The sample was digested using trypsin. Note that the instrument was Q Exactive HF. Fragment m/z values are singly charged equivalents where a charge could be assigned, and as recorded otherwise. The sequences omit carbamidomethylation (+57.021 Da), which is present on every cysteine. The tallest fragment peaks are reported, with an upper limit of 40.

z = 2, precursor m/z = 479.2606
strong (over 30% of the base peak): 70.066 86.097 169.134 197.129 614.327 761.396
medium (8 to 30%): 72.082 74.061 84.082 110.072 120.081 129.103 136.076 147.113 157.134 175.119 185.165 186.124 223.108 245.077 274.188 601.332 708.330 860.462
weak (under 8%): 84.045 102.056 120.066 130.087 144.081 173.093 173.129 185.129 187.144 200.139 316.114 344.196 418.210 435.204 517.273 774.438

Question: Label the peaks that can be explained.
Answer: 175.119 y1 +R | 274.188 y2 +V | 517.273 y4 +NE | 614.327 y5 +P | 761.396 y6 +F | 860.462 y7 +V | 197.129 b2 +PV | 344.196 b3 +F | 169.134 a2 | 70.066 imm P | 72.082 imm V | 84.045 imm E-H2O | 102.056 imm E | 120.081 imm F

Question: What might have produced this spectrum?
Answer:
1. PVFPNEVR (confidence 99%)

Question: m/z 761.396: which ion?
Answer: At m/z 761.396 the ion is y6, which denotes the last 6 residues (FPNEVR), charge 1+.

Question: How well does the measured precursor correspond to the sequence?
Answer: Referenced to the computed m/z of 479.2613, the error is -1.4 ppm.

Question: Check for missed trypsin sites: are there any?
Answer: No site was missed.

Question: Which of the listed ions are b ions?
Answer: b2 and b3.